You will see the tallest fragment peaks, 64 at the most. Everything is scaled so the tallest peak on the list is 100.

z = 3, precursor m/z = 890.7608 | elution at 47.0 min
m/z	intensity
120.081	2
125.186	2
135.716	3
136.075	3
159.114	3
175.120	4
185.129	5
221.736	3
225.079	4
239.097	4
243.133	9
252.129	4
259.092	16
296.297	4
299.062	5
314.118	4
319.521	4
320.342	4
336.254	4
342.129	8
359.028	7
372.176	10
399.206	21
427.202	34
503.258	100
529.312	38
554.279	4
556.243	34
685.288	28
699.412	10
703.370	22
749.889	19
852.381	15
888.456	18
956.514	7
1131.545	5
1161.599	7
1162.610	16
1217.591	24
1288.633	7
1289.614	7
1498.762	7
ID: [-17.0265]-QMALEEVSVSDPLASNQGQSLPGSSR - 0.90
PTMs: cyclisation to pyroglutamate on the N-terminus | Theoretical neutral mass: 2669.2603 Da | Share of listed intensity explained: 68% | Source protein: RNA polymerase II elongation factor ELL3 (ELL3, Q9HB65) | Location: 156-181 | Organism: Homo sapiens | Order not fixed by the main ion series: Q1-A3, V7-D11, P12-L13, S15-Q17, G18-Q19, S20-L21, P22-S25
Fragment annotation: y1 175.120, internal AL 185.129, internal LE 243.133, y5(2+) 252.129, internal EE 259.092, b3 314.118, internal LEE 372.176, a4 399.206, b4 427.202, y5 503.258, b5 556.243, b6 685.288, y7 703.370, y15(2+) 749.889, y9 888.456, y12 1217.591, y13 1288.633, y15 1498.762

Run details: Derived from Homo sapiens. The spectra were recorded with HCD fragmentation.